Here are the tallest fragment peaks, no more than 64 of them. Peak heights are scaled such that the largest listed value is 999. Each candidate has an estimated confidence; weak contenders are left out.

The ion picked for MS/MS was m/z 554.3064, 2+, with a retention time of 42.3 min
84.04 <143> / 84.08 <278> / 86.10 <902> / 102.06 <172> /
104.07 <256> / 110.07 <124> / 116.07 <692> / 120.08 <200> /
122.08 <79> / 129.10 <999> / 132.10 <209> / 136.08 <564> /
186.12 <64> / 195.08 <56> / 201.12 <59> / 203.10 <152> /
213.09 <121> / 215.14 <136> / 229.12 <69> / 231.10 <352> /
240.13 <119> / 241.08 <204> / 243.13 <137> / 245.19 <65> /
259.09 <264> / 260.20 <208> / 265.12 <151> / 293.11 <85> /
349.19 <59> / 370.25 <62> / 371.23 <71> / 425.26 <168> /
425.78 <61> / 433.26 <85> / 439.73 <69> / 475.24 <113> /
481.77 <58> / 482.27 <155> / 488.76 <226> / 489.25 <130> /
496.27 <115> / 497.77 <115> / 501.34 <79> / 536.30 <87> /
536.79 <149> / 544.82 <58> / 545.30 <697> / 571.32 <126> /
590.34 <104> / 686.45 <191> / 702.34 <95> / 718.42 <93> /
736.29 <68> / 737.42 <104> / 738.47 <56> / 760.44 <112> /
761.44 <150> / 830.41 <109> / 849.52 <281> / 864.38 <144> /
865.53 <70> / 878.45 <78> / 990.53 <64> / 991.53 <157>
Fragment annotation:
- y1 +I, 132.10
- y2 +K, 260.20
- y4 +LQ, 501.34
- y6 +GK, 686.45
- y7 +Y, 849.52
- y7++, 425.26
- b2 +EE, 259.09
- b8++, 488.76
- y3-H2O, 370.25
- y3-NH3, 371.23
- b2-H2O, 241.08
- b6-H2O, 702.34
- b7-H2O, 830.41
- a1, 102.06
- a2, 231.10
- prec-H2O++, 545.30
- internal GK, 186.12
- internal EY-CO, 265.12
- internal EY, 293.11
- internal YGK, 349.19
- imm. E-H2O, 84.04
- imm. K-NH3, 84.08
- imm. L/I, 86.10
- imm. Y, 136.08
First choice: EEYGKLQKI, 0.99
Modified residues: none; Formula: C50H82N12O16; Theoretical neutral mass: 1106.5972 Da; Mass error: +1.0 ppm; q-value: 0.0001; Measured neutral mass: 1106.598 Da

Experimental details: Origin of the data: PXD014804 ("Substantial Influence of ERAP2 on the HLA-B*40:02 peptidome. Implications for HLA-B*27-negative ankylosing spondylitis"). The sample originates from Homo sapiens. Sample details: strain: HMy2.C1R transfected with HLA-B*40:02; material: B lymphoblastoid cells; extract: HLA class I-bound peptides (W6/32 immunoaffinity, acid elution). No digest: the peptides were measured without adding a protease. Spectra were acquired by HCD fragmentation; the instrument was Q Exactive.